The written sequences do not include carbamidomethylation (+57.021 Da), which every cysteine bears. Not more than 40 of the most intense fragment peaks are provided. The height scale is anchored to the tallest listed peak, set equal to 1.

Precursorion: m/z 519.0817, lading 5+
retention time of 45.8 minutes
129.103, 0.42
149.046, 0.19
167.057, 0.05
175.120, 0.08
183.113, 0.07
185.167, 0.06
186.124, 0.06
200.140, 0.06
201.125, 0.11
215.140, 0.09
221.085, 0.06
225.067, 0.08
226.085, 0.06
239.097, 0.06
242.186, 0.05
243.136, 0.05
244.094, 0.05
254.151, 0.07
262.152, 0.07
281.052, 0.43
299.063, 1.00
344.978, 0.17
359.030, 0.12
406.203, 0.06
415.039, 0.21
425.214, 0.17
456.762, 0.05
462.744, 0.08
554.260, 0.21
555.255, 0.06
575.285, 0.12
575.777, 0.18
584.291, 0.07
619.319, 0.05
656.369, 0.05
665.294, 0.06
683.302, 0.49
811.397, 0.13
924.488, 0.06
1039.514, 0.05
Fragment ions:
  175.120 y1 +R
  262.152 y2 +S
  425.214 y3 +Y
  554.260 y4 +E
  683.302 y5 +E
  811.397 y6 +K
  406.203 y6++
  924.488 y7 +L
  462.744 y7++
  1039.514 y8 +D
  584.291 y9++ +Q
  186.124 b2 +GK
  456.762 b8++
  656.369 b12++
  665.294 y5-H2O
  575.285 y9-H2O++
  575.777 y9-NH3++
Best match: GKKQELEVLTANIQDLKEEYSR
ID confidence: 0.99
Mods: none; Monoisotopic mass: 2590.3602 Da; Share of listed intensity explained: 36%; Bonds covered: 12 of 21; From protein: Kinetochore protein Spc25 (SPC25, Q9HBM1); Residues: 91-112; Taxon: Homo sapiens; Measured neutral mass: 2590.372 Da; Order taken from the database: G1-K2, K3-V8, L9-N12

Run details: Sample origin: Homo sapiens. Digestion enzyme: trypsin. MS2 fragmentation method: HCD.